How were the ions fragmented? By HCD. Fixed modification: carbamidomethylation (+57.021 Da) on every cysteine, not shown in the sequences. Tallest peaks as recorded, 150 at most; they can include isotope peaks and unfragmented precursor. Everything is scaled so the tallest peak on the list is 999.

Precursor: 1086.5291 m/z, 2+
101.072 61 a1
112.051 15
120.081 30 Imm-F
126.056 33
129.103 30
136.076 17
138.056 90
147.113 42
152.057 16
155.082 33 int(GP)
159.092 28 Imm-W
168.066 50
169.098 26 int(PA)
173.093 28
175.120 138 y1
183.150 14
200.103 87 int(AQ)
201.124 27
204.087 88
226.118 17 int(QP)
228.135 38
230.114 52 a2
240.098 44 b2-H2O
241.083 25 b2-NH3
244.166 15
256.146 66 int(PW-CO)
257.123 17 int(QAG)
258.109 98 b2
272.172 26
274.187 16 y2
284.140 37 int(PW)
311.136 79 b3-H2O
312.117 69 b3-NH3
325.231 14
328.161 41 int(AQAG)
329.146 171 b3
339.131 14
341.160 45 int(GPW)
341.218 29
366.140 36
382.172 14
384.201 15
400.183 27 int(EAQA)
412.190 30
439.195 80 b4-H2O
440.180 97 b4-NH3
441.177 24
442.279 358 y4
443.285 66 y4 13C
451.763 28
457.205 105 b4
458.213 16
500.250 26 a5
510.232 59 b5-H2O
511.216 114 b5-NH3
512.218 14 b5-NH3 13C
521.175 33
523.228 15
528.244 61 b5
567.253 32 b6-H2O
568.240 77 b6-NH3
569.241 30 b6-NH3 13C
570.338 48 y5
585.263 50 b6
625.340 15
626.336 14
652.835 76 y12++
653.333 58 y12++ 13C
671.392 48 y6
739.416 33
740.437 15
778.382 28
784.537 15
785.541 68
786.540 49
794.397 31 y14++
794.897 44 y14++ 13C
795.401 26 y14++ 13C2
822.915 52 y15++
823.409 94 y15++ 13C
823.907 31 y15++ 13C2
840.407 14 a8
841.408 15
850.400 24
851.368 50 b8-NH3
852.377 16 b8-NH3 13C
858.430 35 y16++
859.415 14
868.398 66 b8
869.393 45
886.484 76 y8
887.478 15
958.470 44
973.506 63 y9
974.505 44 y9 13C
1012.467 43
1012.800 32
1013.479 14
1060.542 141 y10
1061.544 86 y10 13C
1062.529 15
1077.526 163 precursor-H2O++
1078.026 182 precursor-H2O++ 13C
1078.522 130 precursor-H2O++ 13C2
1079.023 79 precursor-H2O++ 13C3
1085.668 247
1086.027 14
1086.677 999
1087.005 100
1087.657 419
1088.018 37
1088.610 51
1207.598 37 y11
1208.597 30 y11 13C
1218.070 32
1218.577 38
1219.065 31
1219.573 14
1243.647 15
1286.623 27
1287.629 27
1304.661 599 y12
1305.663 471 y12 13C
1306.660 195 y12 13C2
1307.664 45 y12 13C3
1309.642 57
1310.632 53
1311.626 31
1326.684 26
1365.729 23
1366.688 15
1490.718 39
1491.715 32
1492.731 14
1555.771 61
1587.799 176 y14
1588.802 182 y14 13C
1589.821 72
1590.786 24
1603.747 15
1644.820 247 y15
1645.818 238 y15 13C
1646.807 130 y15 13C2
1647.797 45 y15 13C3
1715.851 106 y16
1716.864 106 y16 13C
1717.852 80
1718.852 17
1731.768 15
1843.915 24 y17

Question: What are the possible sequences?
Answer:
1. QEAQAGPWPFSSSQTQPAVR, probability 99%